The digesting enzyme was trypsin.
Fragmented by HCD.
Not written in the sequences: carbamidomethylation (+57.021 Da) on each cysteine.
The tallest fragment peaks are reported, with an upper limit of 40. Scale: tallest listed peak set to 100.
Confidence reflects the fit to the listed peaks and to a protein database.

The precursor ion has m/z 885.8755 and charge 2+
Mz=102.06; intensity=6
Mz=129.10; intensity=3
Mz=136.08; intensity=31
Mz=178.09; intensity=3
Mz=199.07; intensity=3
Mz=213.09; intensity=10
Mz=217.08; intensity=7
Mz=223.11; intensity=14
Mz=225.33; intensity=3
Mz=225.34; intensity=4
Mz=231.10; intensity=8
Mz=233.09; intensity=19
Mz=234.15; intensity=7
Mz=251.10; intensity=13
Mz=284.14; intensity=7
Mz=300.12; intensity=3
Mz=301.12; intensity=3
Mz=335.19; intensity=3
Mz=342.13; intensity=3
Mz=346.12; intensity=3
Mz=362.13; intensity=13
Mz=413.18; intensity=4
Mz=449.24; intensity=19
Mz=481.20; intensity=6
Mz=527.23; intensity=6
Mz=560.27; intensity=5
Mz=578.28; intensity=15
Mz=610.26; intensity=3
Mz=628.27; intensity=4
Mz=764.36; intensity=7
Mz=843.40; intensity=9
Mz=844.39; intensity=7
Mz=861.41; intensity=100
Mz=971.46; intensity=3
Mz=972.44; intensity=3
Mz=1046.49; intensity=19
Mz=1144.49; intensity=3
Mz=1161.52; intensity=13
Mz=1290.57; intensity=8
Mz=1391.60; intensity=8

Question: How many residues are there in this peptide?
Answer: 15 residues in total.

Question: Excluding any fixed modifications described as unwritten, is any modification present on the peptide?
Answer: No reportable modification.

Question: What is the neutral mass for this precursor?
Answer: Computed: 1769.736 Da. Method: (m/z − 1.00728) × 2.

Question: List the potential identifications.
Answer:
- YSETEDGQPWENTSK 0.99

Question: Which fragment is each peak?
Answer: 234.15 = y2; 335.19 = y3; 449.24 = y4; 578.28 = y5; 764.36 = y6; 861.41 = y7; 1046.49 = y9; 1161.52 = y10; 1290.57 = y11; 1391.60 = y12; 251.10 = b2; 481.20 = b4; 129.10 = y1-18; 560.27 = y5-18; 843.40 = y7-18; 844.39 = y7-17; 971.46 = y8-18; 972.44 = y8-17; 1144.49 = y10-17; 233.09 = b2-18; 362.13 = b3-18; 223.11 = a2; 199.07 = int. SE-18; 213.09 = int. ET-18; 217.08 = int. SE; 231.10 = int. ET; 284.14 = int. PW; 301.12 = int. DGQ; 346.12 = int. TED; 413.18 = int. PWE; 527.23 = int. PWEN; 628.27 = int. PWENT; 102.06 = immonium E; 136.08 = immonium Y

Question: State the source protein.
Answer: Lymphocyte antigen 75 (Ly75, Q60767), residues 1093 to 1107.

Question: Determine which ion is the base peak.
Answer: The ion y7 accounts for m/z 861.41: the last 7 residues (PWENTSK), charge 1+.